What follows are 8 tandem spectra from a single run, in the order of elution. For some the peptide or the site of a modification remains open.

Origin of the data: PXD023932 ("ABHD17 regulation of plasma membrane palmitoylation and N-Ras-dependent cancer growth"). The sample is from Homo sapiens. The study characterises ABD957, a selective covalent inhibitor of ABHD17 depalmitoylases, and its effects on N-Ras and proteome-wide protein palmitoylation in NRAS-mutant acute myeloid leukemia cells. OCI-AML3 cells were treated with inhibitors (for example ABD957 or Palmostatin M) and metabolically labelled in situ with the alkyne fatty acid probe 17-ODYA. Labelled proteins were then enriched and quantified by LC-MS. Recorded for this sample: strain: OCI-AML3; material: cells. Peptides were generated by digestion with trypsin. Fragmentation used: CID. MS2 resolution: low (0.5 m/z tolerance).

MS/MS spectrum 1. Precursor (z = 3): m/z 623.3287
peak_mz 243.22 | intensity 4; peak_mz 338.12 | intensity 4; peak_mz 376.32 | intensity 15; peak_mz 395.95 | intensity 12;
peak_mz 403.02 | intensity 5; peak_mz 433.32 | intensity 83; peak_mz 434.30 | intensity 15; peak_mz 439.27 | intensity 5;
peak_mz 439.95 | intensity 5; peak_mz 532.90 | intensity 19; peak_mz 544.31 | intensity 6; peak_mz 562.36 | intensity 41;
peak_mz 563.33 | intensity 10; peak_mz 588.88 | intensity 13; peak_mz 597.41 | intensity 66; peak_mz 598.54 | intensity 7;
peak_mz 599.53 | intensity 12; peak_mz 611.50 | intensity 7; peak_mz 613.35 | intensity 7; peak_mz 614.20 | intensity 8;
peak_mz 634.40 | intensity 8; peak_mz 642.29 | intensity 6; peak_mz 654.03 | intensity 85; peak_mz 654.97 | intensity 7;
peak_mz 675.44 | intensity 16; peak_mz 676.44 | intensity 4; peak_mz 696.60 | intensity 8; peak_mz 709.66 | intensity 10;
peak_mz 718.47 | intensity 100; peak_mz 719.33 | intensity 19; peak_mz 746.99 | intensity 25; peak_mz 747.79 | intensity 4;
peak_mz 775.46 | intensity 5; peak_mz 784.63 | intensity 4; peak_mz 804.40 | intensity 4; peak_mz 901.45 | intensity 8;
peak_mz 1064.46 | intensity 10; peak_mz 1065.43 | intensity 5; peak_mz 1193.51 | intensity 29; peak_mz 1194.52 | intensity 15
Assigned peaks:
376.32  y(1)
403.02  y(5) 2+
433.32  y(2)
434.30  y(2) isotope
532.90  b(7) 2+
544.31  y(3)-H2O
562.36  y(3)
563.33  y(3) isotope
597.41  b(8) 2+
654.03  b(9) 2+
675.44  y(4)
676.44  y(4) isotope
718.47  b(10) 2+
746.99  b(11) 2+
775.46  y(11)-H2O 2+
784.63  y(11) 2+
804.40  y(5)
901.45  b(6)
1064.46  b(7)
1065.43  b(7) isotope
1193.51  b(8)
1194.52  b(8) isotope
Best hit: (tmt)-ALEES(fo)NYELEGK(tmt)
Probability: 85%
Also possible: none
Mass error: +1.4 ppm

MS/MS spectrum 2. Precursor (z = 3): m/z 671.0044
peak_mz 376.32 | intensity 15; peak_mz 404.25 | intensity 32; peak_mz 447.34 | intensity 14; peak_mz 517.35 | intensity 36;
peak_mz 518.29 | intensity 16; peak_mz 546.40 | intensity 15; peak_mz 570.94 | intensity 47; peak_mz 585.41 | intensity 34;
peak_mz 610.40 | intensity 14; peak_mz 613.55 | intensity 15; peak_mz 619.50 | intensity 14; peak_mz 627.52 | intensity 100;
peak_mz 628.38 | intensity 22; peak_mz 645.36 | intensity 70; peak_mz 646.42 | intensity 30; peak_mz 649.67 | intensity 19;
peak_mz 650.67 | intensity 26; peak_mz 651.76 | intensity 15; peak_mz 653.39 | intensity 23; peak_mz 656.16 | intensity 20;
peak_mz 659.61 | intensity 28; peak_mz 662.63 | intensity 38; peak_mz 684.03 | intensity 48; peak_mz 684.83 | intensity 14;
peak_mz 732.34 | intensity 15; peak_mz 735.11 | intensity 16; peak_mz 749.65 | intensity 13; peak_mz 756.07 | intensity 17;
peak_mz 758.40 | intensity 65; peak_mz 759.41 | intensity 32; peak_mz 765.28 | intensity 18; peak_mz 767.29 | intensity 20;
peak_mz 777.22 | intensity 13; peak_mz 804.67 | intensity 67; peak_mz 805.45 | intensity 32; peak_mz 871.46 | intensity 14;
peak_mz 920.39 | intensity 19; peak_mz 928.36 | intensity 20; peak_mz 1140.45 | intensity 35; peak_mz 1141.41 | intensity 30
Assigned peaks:
404.25  y(3)
517.35  y(4)
518.29  y(4) isotope
546.40  y(9) 2+
570.94  b(9) 2+
627.52  b(10) 2+
645.36  y(5)
646.42  y(5) isotope
684.03  b(11) 2+
758.40  y(6)
759.41  y(6) isotope
804.67  b(13) 2+
871.46  y(7)
920.39  b(7)
928.36  y(8)
1140.45  b(9)
1141.41  b(9) isotope
Best hit: (tmt)-NTDGSTDYGILQINS(fo)R
Probability: 85%
Also possible: none
Mass error: +2.8 ppm

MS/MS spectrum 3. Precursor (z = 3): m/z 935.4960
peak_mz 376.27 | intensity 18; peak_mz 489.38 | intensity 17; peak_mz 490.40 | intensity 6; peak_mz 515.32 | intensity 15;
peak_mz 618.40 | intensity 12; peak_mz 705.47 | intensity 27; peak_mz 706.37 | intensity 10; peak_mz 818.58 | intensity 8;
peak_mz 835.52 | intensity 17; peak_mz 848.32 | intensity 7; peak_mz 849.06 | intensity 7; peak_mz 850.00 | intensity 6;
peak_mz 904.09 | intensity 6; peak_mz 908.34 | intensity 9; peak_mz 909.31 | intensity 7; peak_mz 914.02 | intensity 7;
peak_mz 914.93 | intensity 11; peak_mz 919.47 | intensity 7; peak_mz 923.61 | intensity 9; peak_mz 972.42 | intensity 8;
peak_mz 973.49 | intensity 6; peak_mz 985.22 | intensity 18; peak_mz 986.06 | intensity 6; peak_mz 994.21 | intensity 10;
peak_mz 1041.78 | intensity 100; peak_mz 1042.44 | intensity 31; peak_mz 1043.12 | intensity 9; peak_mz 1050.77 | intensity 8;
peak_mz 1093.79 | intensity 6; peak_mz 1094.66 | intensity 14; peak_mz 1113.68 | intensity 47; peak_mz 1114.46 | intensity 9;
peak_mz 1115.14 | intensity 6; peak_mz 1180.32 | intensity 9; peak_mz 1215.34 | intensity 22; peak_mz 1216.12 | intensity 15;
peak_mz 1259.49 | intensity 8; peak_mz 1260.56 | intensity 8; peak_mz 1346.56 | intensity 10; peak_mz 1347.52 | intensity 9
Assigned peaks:
376.27  y(1)
489.38  y(2)
490.40  y(2) isotope
515.32  b(3)
618.40  y(3)
705.47  y(4)
706.37  y(4) isotope
818.58  y(5)
919.47  y(6)
972.42  b(7)
973.49  b(7) isotope
985.22  b(17)-H2O 2+
994.21  b(17) 2+
1041.78  b(18)-H2O 2+
1050.77  b(18) 2+
1215.34  b(21) 2+
1259.49  b(10) or y(21) 2+
1346.56  b(11)
1347.52  b(11) isotope
Best hit: (tmt)-GEVPC(cam)TVTS(fo)ASPLEEATLSELK(tmt)
Probability: 15%
Also possible: (tmt)-GEVPC(cam)TVT(fo)SASPLEEATLSELK(tmt) (confidence 10%); (tmt)-GEVPC(cam)TVTSAS(fo)PLEEATLSELK(tmt) (confidence 5%)

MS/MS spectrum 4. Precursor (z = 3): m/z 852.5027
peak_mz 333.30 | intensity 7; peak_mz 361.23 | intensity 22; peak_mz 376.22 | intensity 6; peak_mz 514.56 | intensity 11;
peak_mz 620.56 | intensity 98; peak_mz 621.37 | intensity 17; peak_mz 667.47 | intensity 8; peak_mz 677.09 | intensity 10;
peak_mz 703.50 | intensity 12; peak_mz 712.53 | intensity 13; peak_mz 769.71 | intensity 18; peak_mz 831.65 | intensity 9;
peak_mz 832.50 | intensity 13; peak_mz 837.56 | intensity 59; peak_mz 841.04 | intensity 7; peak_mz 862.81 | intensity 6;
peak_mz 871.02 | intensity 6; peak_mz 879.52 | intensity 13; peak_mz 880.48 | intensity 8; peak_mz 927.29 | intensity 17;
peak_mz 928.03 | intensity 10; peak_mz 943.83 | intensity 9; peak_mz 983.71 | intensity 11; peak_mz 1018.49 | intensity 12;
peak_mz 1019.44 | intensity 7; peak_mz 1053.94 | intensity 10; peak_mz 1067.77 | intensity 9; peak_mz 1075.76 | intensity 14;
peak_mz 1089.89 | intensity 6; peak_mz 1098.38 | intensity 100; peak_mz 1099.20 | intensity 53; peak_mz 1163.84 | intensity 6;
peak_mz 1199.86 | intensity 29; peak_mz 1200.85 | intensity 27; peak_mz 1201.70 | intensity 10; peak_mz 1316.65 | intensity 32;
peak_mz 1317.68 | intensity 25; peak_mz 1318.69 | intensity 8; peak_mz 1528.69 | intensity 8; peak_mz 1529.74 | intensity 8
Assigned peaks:
333.30  a(1)
361.23  b(1)
376.22  y(1)
514.56  b(5) 2+
620.56  b(7) 2+
677.09  b(8) 2+
703.50  y(4)
712.53  b(9) 2+
769.71  b(10) 2+
832.50  y(5)
862.81  b(11) 2+
927.29  b(12) 2+
943.83  y(12) 2+
983.71  b(13) 2+
1018.49  y(6)
1019.44  y(6) isotope
1098.38  y(15) 2+
1316.65  y(9)
1317.68  y(9) isotope
1528.69  y(11)
1529.74  y(11) isotope
Best hit: (tmt)-MPVIK(tmt)PDIANWELS(fo)VK(tmt)
Probability: 85%
Also possible: none
Mass error: +2.4 ppm

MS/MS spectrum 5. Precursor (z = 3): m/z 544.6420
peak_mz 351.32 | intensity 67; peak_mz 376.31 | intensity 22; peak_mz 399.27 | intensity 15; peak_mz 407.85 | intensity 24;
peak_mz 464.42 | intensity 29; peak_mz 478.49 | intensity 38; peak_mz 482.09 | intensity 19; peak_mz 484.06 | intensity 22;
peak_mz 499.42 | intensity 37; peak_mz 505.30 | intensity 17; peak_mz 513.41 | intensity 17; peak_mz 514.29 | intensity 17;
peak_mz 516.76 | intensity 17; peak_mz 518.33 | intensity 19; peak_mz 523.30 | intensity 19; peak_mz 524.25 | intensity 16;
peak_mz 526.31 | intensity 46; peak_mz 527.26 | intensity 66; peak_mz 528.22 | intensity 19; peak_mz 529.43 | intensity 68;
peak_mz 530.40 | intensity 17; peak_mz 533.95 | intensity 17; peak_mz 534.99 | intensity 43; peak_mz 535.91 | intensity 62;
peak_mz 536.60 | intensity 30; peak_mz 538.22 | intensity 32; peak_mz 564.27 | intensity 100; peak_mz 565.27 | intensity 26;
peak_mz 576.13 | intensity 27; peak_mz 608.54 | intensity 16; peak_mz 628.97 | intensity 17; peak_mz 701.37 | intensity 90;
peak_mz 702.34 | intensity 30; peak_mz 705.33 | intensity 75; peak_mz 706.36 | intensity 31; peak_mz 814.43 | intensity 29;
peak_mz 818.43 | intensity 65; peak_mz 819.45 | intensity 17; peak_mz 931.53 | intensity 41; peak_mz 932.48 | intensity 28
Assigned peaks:
351.32  y(5) 2+
407.85  y(6) 2+
464.42  y(7) 2+
505.30  b(2)
534.99  b(7) 2+
564.27  y(4)
565.27  y(4) isotope
608.54  b(8) 2+
628.97  y(10)-H2O 2+
701.37  y(5)
702.34  y(5) isotope
705.33  b(4)
706.36  b(4) isotope
814.43  y(6)
818.43  b(5)
819.45  b(5) isotope
931.53  b(6)
932.48  b(6) isotope
Best hit: (tmt)-QFAEILHFT(fo)LR
Probability: 85%
Also possible: none
Mass error: +0.5 ppm

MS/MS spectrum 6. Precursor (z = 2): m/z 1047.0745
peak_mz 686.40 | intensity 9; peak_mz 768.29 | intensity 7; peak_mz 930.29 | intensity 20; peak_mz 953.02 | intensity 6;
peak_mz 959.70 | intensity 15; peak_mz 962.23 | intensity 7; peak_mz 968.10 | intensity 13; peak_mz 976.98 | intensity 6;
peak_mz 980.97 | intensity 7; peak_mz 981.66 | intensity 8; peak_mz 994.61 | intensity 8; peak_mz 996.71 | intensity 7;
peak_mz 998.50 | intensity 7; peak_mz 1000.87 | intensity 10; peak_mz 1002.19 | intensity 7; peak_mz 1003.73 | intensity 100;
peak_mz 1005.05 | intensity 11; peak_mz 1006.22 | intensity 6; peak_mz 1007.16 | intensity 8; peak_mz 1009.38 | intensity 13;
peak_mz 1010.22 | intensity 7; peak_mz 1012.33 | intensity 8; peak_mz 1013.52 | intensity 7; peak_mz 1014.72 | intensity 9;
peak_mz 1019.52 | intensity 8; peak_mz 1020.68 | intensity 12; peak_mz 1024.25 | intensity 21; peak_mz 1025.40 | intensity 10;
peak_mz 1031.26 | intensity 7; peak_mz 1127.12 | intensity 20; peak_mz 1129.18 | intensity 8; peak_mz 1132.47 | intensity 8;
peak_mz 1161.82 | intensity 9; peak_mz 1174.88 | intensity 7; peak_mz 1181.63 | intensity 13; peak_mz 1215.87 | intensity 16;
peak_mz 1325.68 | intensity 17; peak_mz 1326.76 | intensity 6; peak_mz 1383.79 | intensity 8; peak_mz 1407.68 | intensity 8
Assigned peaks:
686.40  y(3)
768.29  b(4)
996.71  y(6)-NH3
1181.63  b(9)
1325.68  y(10)
1326.76  y(10) isotope
1407.68  b(11)
Best hit: (tmt)-FES(fo)FPAGSTLIFYK(tmt)
Probability: 35%
Also possible: none

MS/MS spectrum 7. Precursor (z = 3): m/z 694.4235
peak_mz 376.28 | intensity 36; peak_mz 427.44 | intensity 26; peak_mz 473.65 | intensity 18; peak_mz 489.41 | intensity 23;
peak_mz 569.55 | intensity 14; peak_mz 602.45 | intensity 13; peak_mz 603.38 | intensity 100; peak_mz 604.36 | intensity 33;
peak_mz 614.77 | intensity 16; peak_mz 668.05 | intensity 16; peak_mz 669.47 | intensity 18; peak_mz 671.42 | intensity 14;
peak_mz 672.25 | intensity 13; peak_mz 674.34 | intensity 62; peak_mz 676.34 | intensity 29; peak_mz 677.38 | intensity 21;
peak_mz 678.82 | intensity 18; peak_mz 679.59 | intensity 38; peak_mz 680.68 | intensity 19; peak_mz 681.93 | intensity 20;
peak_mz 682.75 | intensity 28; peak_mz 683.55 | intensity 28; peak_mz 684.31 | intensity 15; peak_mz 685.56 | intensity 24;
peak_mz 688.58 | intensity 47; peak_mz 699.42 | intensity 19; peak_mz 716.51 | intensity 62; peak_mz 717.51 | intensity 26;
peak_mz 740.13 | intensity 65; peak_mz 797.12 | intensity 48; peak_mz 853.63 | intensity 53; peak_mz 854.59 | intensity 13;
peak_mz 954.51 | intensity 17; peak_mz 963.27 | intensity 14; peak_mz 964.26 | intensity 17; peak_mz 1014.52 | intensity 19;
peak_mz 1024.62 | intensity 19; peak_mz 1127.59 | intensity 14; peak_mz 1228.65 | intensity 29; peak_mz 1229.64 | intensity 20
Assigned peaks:
376.28  y(1)
427.44  y(5) 2+
489.41  y(2)
603.38  y(3)
604.36  y(3) isotope
614.77  b(9) 2+
671.42  a(4)
674.34  b(10)-H2O 2+
688.58  p-H2O 3+
699.42  b(4)
716.51  y(4)
717.51  y(4) isotope
740.13  b(11) 2+
797.12  b(12) 2+
853.63  y(5) or b(13) 2+
954.51  y(6)
1014.52  b(7)
1127.59  b(8)
1228.65  b(9)
1229.64  b(9) isotope
Best hit: (tmt)-LQS(fo)LPFALTHLNLK(tmt)
Probability: 75%
Also possible: none

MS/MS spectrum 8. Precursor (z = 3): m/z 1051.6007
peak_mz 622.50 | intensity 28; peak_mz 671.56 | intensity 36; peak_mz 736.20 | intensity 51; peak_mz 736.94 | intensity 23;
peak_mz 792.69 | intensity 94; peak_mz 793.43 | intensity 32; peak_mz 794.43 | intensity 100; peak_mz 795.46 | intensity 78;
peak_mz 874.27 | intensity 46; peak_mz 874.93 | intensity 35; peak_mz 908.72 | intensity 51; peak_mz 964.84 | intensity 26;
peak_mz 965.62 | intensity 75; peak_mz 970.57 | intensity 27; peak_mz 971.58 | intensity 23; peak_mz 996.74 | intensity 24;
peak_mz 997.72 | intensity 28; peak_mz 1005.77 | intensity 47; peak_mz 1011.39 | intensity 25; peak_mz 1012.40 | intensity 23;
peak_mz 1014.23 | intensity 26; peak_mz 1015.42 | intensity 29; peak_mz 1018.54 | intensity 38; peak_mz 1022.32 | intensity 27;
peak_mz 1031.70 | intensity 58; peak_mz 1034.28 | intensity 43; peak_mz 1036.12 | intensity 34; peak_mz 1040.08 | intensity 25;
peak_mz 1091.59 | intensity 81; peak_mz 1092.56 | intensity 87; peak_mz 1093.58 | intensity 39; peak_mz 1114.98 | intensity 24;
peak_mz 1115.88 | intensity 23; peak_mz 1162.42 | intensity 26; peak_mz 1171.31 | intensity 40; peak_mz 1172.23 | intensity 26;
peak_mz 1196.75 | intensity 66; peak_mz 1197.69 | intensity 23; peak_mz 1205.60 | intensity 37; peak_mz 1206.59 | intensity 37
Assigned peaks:
794.43  y(7)
874.27  b(13) 2+
908.72  b(14)-H2O 2+
1015.42  b(7)
1022.32  b(16)-H2O 2+
1091.59  y(10)
1205.60  y(11)
Best hit: (tmt)-AVFLLQNNLVELYSLNPSLPTPQPVR at M+1
Probability: 55%
Also possible: none